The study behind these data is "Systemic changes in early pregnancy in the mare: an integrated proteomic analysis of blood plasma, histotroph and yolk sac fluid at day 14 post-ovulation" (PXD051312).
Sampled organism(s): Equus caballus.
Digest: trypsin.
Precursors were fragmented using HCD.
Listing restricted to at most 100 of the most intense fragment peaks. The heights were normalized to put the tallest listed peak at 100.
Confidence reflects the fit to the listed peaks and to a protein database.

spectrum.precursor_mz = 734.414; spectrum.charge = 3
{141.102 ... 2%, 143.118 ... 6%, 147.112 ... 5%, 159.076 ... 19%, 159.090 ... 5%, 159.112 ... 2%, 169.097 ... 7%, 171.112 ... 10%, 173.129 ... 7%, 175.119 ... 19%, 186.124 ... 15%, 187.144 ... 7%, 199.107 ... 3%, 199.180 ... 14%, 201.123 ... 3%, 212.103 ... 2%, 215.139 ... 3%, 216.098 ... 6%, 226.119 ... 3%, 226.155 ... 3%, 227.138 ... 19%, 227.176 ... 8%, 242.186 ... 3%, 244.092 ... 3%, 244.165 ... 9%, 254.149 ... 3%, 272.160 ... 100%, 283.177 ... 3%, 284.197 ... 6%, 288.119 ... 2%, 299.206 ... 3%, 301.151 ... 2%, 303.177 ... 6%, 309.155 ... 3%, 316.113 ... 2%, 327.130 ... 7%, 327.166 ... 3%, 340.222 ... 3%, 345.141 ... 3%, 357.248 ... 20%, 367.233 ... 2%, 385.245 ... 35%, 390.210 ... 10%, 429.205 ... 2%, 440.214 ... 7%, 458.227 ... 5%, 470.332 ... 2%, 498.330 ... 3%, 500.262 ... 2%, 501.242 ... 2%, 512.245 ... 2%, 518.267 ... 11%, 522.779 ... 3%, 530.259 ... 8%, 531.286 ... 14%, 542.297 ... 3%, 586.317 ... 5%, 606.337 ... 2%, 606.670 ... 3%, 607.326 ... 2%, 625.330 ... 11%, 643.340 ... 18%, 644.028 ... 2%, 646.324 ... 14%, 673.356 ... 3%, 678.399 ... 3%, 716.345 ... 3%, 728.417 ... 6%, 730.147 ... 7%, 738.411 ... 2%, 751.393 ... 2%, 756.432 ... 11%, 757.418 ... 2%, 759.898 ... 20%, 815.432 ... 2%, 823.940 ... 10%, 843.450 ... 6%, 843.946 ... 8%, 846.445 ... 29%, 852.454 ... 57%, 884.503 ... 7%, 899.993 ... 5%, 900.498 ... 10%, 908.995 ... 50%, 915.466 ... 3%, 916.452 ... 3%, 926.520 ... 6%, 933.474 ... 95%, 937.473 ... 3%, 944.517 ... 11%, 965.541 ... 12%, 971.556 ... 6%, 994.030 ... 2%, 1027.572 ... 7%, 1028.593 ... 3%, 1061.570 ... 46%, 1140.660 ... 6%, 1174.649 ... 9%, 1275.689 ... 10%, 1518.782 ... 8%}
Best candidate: TGLIIGKGGETIKSISQQSGAR (prob. 99%)
Mods: none | Formula: C93H165N29O32 | Theoretical neutral mass: 2200.2175 Da | Bond coverage: 16 of 21 | Organism: Equus caballus | Precursor neutral mass: 2200.220 Da
Fragment assignments: 143.118 (internal GL-CO) | 159.076 (b2) | 171.112 (internal GL) | 173.129 (internal SI-CO) | 175.119 (y1) | 186.124 (internal GK) | 187.144 (internal TI-CO) | 199.180 (internal LI-CO) | 201.123 (internal SI) | 215.139 (internal TI) | 216.098 (internal SQ) | 227.176 (internal LI) | 242.186 (internal IK) | 244.092 (internal GGE) | 244.165 (a3) | 254.149 (b3-H2O) | 272.160 (b3) | 284.197 (internal GLI) | 288.119 (internal GET) | 299.206 (internal IGK) | 303.177 (y3) | 345.141 (internal GGET) | 357.248 (a4) | 367.233 (b4-H2O) | 385.245 (b4) | 390.210 (y4) | 470.332 (a5) | 498.330 (b5) | 500.262 (y5-H2O) | 501.242 (y5-NH3) | 518.267 (y5) | 522.779 (y10-NH3²⁺) | 531.286 (y10²⁺) | 644.028 (y19³⁺) | 646.324 (y6) | 678.399 (b14²⁺) | 728.417 (p-H2O³⁺) | 751.393 (y15-NH3²⁺) | 759.898 (y15²⁺) | 815.432 (y16-NH3²⁺) | 823.940 (y16²⁺) | 843.450 (y17-H2O²⁺) | 843.946 (y17-NH3²⁺) | 846.445 (y8) | 852.454 (y17²⁺) | 899.993 (y18-H2O²⁺) | 900.498 (y18-H2O²⁺ isotope) | 908.995 (y18²⁺) | 915.466 (y9-H2O) | 916.452 (y9-NH3) | 926.520 (b10) | 933.474 (y9) | 965.541 (y19²⁺) | 1027.572 (b11) | 1061.570 (y10) | 1140.660 (b12) | 1174.649 (y11) | 1275.689 (y12) | 1518.782 (y15)